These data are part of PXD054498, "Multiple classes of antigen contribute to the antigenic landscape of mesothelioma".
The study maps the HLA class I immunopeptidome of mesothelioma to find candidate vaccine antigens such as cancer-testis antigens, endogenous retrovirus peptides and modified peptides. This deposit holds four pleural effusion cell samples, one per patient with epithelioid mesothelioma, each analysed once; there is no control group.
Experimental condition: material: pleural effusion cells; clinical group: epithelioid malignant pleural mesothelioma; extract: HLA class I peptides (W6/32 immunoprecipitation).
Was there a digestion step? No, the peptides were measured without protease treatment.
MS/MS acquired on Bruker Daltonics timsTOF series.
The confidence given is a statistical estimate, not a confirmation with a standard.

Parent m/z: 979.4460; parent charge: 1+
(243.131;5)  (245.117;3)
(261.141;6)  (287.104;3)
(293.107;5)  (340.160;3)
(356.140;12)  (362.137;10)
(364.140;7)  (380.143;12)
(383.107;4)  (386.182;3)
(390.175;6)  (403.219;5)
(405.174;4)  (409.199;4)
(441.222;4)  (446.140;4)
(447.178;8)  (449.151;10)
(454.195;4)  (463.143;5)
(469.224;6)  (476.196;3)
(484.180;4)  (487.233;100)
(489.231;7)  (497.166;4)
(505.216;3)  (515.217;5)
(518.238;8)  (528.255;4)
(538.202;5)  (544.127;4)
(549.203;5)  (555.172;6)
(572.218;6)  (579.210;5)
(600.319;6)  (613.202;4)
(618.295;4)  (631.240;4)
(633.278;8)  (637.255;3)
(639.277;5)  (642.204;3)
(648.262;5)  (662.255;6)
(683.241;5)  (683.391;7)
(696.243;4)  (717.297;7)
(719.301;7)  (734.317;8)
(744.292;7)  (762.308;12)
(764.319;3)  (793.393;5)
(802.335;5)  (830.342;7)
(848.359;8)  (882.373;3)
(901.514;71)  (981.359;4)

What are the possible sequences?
{"YESLPEEL": "99%"}

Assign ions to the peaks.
{"y2-H2O+": 243.131, "y2+": 261.141, "b2+": 293.107, "int PEE": 356.140, "b3+": 380.143, "y3+": 390.175, "y4-H2O+": 469.224, "y4+": 487.233, "y5+": 600.319, "b6+": 719.301, "b7-H2O+": 830.342, "b7+": 848.359}

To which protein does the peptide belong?
Hsp90 co-chaperone Cdc37 (CDC37, Q16543), residues 298 to 305.